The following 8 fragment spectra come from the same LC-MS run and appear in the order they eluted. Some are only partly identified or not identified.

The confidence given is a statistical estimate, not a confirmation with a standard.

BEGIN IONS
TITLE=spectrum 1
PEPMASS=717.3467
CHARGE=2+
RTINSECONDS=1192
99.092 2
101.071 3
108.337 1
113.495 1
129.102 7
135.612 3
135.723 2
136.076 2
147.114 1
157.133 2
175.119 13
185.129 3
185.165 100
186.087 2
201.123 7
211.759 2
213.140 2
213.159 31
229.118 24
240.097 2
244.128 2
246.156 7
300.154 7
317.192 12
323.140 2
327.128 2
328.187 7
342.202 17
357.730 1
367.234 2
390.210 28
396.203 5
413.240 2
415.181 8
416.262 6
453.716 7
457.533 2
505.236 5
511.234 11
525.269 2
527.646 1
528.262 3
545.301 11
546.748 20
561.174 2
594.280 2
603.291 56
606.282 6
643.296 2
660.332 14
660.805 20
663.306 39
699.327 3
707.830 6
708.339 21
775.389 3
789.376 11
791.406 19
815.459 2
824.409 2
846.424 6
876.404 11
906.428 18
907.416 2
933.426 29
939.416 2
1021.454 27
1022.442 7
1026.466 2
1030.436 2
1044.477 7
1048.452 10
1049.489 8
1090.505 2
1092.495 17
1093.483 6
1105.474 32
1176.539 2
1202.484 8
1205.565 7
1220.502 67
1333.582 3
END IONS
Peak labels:
  175.119 y1
  390.210 y4
  505.236 y5
  606.282 y6
  663.306 y7
  791.406 y8
  396.203 y8^2
  906.428 y9
  453.716 y9^2
  1021.454 y10
  511.234 y10^2
  1092.495 y11
  546.748 y11^2
  1205.565 y12
  603.291 y12^2
  660.805 y13^2
  229.118 b2
  342.202 b3
  413.240 b4
  528.262 b5
  643.296 b6
  1044.477 b10
  594.280 y12-18^2
  1026.466 b10-18
  201.123 a2
  708.339 precursor-18^2
  157.133 internal LA-28
  185.129 internal LA
  244.128 internal DK
  300.154 internal DLA
  415.181 internal DLAD
Rank 1: LDLADDKGTDGTGR, probability 99%
Precursor mass error: -0.4 ppm | Backbone bonds with an ion: 11 of 13

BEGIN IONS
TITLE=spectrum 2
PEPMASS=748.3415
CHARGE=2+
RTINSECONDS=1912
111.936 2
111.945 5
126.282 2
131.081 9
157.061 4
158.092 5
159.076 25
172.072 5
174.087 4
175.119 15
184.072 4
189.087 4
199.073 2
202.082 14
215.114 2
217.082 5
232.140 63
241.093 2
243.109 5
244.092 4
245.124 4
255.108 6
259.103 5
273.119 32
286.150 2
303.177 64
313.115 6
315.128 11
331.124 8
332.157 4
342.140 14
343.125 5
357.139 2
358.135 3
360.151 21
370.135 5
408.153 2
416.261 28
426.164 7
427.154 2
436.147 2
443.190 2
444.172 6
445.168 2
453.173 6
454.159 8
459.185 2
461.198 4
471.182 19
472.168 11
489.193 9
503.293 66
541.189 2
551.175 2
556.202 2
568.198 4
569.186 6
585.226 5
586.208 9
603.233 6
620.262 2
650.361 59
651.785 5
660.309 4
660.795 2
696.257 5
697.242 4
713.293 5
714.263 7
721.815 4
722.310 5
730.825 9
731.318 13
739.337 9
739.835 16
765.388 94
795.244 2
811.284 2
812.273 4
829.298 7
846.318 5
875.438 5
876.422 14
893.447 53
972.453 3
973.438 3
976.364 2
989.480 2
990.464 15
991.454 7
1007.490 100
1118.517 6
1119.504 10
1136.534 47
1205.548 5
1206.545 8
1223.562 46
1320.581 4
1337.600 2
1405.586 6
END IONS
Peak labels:
  175.119 y1
  232.140 y2
  303.177 y3
  416.261 y4
  503.293 y5
  650.361 y6
  765.388 y7
  893.447 y8
  1007.490 y9
  1136.534 y10
  1223.562 y11
  1337.600 y12
  159.076 b2
  273.119 b3
  360.151 b4
  489.193 b5
  603.233 b6
  846.318 b8
  158.092 y1-17
  215.114 y2-17
  286.150 y3-17
  875.438 y8-18
  876.422 y8-17
  989.480 y9-18
  990.464 y9-17
  1118.517 y10-18
  1119.504 y10-17
  1205.548 y11-18
  1206.545 y11-17
  1320.581 y12-17
  660.795 y12-17^2
  255.108 b3-18
  342.140 b4-18
  343.125 b4-17
  471.182 b5-18
  472.168 b5-17
  585.226 b6-18
  586.208 b6-17
  714.263 b7-17
  829.298 b8-17
  976.364 b9-17
  131.081 a2
  245.124 a3
  332.157 a4
  461.198 a5
  739.337 precursor-18^2
  739.835 precursor-17^2
  172.072 internal GN
  174.087 internal NS-28
  184.072 internal NS-18
  189.087 internal SE-28
  199.073 internal SE-18
  202.082 internal NS
  217.082 internal SE
  241.093 internal GNS-18
  243.109 internal NQ
  244.092 internal EN
  259.103 internal GNS
  313.115 internal NSE-18
  331.124 internal NSE
  358.135 internal NQD
  445.168 internal NSEN
  459.185 internal SENQ
Rank 1: TGNSENQDFSLAGR, probability 99%
Precursor mass error: -1.0 ppm | Backbone bonds with an ion: 12 of 13

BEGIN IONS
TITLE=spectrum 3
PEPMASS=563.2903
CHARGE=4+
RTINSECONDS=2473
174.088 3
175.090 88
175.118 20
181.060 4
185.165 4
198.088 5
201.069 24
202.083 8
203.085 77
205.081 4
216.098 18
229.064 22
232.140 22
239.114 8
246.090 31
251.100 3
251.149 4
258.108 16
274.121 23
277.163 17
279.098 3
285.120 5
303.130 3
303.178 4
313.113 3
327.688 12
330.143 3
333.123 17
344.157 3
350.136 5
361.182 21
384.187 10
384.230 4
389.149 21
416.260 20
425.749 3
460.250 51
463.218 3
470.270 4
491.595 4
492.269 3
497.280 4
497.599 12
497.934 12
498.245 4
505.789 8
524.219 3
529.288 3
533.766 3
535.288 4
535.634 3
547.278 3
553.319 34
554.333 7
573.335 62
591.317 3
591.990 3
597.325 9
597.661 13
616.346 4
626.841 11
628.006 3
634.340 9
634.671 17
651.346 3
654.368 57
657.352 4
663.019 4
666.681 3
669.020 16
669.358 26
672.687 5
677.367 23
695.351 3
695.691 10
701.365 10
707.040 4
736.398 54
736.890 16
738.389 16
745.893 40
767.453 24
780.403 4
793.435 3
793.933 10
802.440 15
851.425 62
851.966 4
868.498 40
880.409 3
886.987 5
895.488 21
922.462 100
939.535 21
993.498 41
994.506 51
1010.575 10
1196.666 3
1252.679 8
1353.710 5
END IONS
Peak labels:
  175.118 y1
  303.178 y2
  416.260 y3
  553.319 y4
  277.163 y4^2
  654.368 y5
  327.688 y5^2
  767.453 y6
  384.230 y6^2
  868.498 y7
  939.535 y8
  470.270 y8^2
  1010.575 y9
  505.789 y9^2
  1252.679 y12
  626.841 y12^2
  1353.710 y13
  677.367 y13^2
  745.893 y14^2
  497.599 y14^3
  802.440 y15^2
  535.288 y15^3
  851.966 y16^2
  895.488 y17^2
  597.325 y17^3
  669.020 y19^3
  707.040 y20^3
  246.090 b2
  333.123 b3
  425.749 y7-18^2
  497.280 y9-17^2
  736.890 y14-18^2
  793.435 y15-18^2
  793.933 y15-17^2
  886.987 y17-17^2
  994.506 y19-17^2
  229.064 b2-17
  880.409 b8-17
  198.088 internal TGG-18
  216.098 internal TGG
  285.120 internal SQS-18
  303.130 internal SQS
  330.143 internal NSQ
  344.157 internal TGGQ
  497.934 y14^3+i
  597.661 y17^3+i
  669.358 y19^3+i
Rank 1: MNSQSVIHTGGQAATLTHLQR, probability 99%
Precursor mass error: -0.6 ppm | Backbone bonds with an ion: 18 of 20
Apparently also in the isolation window: MAADYLVEGR [z=2] - b2 203.085, y2 232.140, b3 274.121, y3 361.182, b4 389.149, y4 460.250, y5 573.335, y6 736.398, y7 851.425, y8 922.462, y9 993.498

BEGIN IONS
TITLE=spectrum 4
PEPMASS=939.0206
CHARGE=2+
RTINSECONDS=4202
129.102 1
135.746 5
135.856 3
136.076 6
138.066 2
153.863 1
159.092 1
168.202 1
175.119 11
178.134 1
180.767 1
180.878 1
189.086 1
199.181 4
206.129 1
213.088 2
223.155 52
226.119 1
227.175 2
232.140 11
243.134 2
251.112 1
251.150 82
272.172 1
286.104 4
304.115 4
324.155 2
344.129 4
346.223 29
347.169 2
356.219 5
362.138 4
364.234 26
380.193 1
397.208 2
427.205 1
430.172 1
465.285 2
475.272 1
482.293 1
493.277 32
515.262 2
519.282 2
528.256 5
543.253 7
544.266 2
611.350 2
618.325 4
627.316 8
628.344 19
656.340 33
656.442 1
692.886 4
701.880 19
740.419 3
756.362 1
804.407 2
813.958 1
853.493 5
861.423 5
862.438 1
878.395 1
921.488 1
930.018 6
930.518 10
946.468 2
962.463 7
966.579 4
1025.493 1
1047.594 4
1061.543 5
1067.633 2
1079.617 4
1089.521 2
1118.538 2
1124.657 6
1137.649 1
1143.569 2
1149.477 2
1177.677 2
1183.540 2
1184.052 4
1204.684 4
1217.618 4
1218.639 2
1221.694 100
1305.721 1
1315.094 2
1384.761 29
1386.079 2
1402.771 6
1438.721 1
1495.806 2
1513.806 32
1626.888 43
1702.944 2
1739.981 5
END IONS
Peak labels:
  175.119 y1
  427.205 y3
  528.256 y4
  627.316 y5
  740.419 y6
  853.493 y7
  966.579 y8
  1067.633 y9
  1124.657 y10
  1221.694 y11
  611.350 y11^2
  1384.761 y12
  692.886 y12^2
  1513.806 y13
  1626.888 y14
  813.958 y14^2
  1739.981 y15
  251.150 b2
  364.234 b3
  493.277 b4
  656.340 b5
  1137.649 b10
  1702.944 b15
  1204.684 y11-17
  1495.806 y13-18
  346.223 b3-18
  475.272 b4-18
  223.155 a2
  465.285 a4
  628.344 a5
  930.018 precursor-18^2
  930.518 precursor-17^2
  199.181 internal LI-28
  227.175 internal LI
  243.134 internal IE
  356.219 internal LIE
  519.282 internal LIEY
  136.076 Y immonium
Rank 1: HLIEYPGTILIVTHDR, probability 99%
Precursor mass error: +3.2 ppm | Backbone bonds with an ion: 14 of 15

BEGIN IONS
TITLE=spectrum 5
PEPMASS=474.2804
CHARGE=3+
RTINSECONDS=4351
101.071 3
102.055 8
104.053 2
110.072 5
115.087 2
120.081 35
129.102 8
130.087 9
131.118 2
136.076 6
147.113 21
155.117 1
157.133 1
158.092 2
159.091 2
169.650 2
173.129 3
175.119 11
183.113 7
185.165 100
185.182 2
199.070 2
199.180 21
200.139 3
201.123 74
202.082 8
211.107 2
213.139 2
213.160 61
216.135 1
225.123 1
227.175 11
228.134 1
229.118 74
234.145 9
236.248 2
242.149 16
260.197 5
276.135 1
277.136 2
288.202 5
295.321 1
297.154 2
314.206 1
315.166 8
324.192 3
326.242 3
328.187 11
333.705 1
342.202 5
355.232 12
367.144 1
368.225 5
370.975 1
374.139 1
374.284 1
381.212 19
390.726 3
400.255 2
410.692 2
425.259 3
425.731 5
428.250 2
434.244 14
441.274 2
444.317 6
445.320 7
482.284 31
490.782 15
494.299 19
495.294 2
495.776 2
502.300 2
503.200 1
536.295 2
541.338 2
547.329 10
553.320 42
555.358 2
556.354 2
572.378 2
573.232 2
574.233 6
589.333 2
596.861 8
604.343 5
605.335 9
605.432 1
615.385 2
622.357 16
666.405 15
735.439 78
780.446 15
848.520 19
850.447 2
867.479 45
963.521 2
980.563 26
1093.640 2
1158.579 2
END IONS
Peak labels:
  175.119 y1
  288.202 y2
  425.259 y3
  482.284 y4
  553.320 y5
  666.405 y6
  333.705 y6^2
  780.446 y7
  390.726 y7^2
  867.479 y8
  434.244 y8^2
  980.563 y9
  490.782 y9^2
  1093.640 y10
  547.329 y10^2
  596.861 y11^2
  229.118 b2
  328.187 b3
  441.274 b4
  158.092 y1-17
  536.295 y5-17
  850.447 y8-17
  425.731 y8-17^2
  211.107 b2-18
  201.123 a2
  185.165 internal VL-28
  199.180 internal LL-28
  200.139 internal NL-28
  202.082 internal SN
  213.160 internal VL
  227.175 internal LL
  228.134 internal NL
  242.149 internal LAG
  297.154 internal LSN-18
  314.206 internal LLS
  315.166 internal LSN
  324.192 internal EVL-18
  326.242 internal VLL
  342.202 internal EVL
  428.250 internal LLSN
  102.055 E immonium
  110.072 H immonium
Rank 1: VEVLLSNLAGHLR, probability 99%
Precursor mass error: -0.3 ppm | Backbone bonds with an ion: 11 of 12

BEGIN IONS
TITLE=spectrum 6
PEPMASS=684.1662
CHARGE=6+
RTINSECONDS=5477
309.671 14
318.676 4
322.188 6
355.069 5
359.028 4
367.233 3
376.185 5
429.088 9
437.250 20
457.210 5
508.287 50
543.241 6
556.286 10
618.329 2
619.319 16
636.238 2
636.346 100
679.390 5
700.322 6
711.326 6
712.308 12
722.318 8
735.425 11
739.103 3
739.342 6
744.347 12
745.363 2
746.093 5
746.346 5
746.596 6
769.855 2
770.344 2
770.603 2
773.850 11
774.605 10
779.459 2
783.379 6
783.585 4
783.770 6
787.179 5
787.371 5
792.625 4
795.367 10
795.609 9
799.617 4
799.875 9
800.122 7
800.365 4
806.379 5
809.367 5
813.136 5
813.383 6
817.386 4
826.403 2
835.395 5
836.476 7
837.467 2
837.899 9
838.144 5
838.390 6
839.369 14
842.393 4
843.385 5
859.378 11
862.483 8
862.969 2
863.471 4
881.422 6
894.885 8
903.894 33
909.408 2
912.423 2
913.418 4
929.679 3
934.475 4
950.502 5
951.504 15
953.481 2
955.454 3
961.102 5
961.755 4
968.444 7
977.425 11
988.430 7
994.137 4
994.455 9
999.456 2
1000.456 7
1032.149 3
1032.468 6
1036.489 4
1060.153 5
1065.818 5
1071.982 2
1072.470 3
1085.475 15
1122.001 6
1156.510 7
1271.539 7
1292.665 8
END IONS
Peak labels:
  437.250 y3
  508.287 y4
  636.346 y5
  318.676 y5^2
  1292.665 y11
  619.319 y5-17
  367.233 b4-18
  457.210 internal PMID
Rank 1: GITITHEEIEGADHFFRDDEVHMKPMIDTVQAYVR, probability 60%
Apparently also in the isolation window: HPALLFVDGVSSIGSMDFR [z=3] - y2 322.188, b6 679.390, y6 712.308, y8 912.423, b9 950.502, y9 999.456

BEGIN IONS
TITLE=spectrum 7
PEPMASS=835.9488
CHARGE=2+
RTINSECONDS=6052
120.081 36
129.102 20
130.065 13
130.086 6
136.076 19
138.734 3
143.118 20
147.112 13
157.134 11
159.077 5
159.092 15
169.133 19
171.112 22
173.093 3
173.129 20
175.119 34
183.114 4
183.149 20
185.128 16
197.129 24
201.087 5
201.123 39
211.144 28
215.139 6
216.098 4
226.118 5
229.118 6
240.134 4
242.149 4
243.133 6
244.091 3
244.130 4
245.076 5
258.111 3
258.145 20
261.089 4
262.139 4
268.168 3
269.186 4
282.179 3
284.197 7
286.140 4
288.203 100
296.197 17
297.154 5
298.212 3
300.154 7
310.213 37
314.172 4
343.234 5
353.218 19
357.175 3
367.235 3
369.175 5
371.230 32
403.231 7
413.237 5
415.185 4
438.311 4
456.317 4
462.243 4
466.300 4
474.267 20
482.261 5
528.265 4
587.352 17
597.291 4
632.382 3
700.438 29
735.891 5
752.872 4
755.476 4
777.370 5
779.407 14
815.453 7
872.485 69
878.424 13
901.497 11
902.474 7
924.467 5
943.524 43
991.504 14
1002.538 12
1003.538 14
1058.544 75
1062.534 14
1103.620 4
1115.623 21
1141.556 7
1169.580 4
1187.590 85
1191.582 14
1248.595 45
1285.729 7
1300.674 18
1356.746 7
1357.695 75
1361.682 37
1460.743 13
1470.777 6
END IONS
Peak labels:
  175.119 y1
  288.203 y2
  403.231 y3
  474.267 y4
  587.352 y5
  700.438 y6
  815.453 y7
  872.485 y8
  943.524 y9
  1058.544 y10
  1187.590 y11
  1300.674 y12
  1357.695 y13
  1470.777 y14
  735.891 y14^2
  779.407 y15^2
  201.123 b2
  371.230 b4
  1169.580 y11-18
  183.114 b2-18
  296.197 b3-18
  353.218 b4-18
  466.300 b5-18
  173.129 a2
  343.234 a4
  143.118 internal IG-28
  157.134 internal IA-28
  171.112 internal IG
  185.128 internal IA
  215.139 internal LE-28
  229.118 internal DL
  240.134 internal SIG-18
  243.133 internal LE
  244.091 internal DAG
  245.076 internal ED
  258.145 internal SIG
  284.197 internal IGL
  286.140 internal GDL
  298.212 internal LIA
  300.154 internal GLE
  357.175 internal AGDL
  413.237 internal IGLE
  415.185 internal GLED
Rank 1: LSIGLEDAGDLIADIR, probability 99%
Precursor mass error: -3.4 ppm | Backbone bonds with an ion: 15 of 15
Apparently also in the isolation window: LPVLGEALTWETWR [z=2] - b2 211.144, b3 310.213, y3 462.243, y5 777.370, y7 991.504, y8 1062.534, y9 1191.582, y10 1248.595, y11 1361.682

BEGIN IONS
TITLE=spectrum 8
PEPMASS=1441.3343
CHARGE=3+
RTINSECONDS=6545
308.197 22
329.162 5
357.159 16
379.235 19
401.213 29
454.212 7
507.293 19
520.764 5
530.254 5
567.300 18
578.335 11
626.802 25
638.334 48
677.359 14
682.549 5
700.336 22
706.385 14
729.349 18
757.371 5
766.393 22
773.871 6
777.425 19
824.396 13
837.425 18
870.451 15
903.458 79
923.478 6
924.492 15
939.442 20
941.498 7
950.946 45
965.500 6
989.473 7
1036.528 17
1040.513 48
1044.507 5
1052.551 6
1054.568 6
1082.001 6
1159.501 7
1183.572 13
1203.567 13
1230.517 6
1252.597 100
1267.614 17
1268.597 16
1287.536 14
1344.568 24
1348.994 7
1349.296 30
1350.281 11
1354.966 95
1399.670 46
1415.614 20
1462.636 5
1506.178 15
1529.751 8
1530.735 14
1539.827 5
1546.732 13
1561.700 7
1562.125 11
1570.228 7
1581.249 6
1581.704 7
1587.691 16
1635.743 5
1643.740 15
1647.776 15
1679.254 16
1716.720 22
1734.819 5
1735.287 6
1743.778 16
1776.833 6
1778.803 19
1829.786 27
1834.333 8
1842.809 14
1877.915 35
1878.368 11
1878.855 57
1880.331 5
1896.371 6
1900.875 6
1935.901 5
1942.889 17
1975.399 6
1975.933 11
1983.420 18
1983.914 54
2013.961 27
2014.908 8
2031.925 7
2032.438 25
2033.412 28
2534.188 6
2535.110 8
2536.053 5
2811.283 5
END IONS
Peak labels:
  401.213 y3
  677.359 y5
  903.458 y7
  1040.513 y8
  520.764 y8^2
  1252.597 y10
  626.802 y10^2
  1399.670 y11
  700.336 y11^2
  1546.732 y12
  773.871 y12^2
  1647.776 y13
  824.396 y13^2
  1776.833 y14
  939.442 y15^2
  1082.001 y17^2
  2534.188 y21
  1462.636 y24^2
  1506.178 y25^2
  1570.228 y26^2
  1643.740 y27^2
  1679.254 y28^2
  1778.803 y30^2
  1842.809 y31^2
  1878.368 y32^2
  1983.420 y34^2
  2031.925 y35^2
  1354.966 y35^3
  357.159 b4
  454.212 b5
  567.300 b6
  638.334 b7
  766.393 b8
  837.425 b9
  965.500 b10
  1036.528 b11
  1183.572 b12
  1561.700 y26-17^2
  1834.333 y31-17^2
  1900.875 b18-17
  1896.371 b34-17^2
  329.162 a4
  308.197 internal PPL
  379.235 internal PPLA
  507.293 internal PPLAQ
  729.349 internal PEYLEP
  1983.914 y34^2+i
  2032.438 y35^2+i
Rank 1: GAMPPLAQAQAFQSQFDEGNAWVTETFFPDHPEYLEPR, probability 99%
Precursor mass error: -0.9 ppm | Backbone bonds with an ion: 24 of 37

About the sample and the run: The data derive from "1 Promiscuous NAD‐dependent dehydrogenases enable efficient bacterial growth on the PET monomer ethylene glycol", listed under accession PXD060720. The sample was obtained from Paracoccus denitrificans SD1. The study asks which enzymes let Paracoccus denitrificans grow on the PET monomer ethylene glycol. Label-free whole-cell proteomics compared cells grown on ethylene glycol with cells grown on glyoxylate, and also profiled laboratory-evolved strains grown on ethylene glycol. Conditions of this sample: material: cells. Proteins were proteolysed with trypsin. Instrument and fragmentation method: Orbitrap Exploris 480, HCD.